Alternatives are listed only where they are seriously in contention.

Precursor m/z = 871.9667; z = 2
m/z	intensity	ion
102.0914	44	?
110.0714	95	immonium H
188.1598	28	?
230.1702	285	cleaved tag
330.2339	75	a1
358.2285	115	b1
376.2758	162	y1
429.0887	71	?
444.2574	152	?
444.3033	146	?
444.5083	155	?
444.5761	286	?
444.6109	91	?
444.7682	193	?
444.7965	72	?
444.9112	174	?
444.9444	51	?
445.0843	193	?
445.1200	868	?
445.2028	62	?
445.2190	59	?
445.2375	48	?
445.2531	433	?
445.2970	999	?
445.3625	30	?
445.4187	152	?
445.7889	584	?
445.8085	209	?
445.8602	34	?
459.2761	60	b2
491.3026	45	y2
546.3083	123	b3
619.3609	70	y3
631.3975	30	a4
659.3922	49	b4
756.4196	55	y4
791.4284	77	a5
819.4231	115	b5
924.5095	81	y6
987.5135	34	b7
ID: [+229.1629]-QTSLC[+57.0215]PAHQDK[+229.1629] (prob. 0.99)
Modifications: a TMT 6/10/11-plex tag on the N-terminus, carbamidomethylation on C5 and a TMT 6/10/11-plex tag on K11; Share of listed intensity explained: 22%; Backbone bonds with an ion: 9 of 10; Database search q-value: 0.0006; Protein: Semenogelin-1 (SEMG1, P04279); Protein positions: 235-245; Taxon: Homo sapiens; Measured neutral mass: 1741.919 Da; Specificity: one end was not made by the enzyme; Order not shown by the fragments: P6-A7

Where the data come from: The analysed material came from Homo sapiens. The study sought seminal plasma proteome signatures of infertile men grouped by semen parameters (normozoospermic, asthenozoospermic, oligozoospermic, azoospermic; 4 each). It used TMT 10-plex quantification in two multiplex pools, each with 8 patient samples plus a pooled internal control, and analysed stable-protein pairs. The single deposited run is one multiplexed pool mixing several patient groups. Sample conditions: material: seminal plasma. The proteins underwent trypsin digestion. Peptides were fragmented with HCD and the spectra were recorded on LTQ Orbitrap Velos.